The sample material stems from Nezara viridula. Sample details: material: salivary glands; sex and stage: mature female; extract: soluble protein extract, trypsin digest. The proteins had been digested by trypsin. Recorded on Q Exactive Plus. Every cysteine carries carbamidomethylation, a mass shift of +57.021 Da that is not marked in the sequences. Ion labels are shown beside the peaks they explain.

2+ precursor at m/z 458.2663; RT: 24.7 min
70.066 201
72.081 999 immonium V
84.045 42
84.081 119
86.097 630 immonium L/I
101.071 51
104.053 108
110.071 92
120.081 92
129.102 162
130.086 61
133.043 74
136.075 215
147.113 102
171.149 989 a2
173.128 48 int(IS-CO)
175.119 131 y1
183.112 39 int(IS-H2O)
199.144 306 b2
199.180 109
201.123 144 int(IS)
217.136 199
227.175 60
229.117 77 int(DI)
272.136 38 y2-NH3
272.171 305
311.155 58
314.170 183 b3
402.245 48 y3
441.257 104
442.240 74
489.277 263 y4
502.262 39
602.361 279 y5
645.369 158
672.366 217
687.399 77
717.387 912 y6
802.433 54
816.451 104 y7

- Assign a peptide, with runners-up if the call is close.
    VVDISLNR (99%)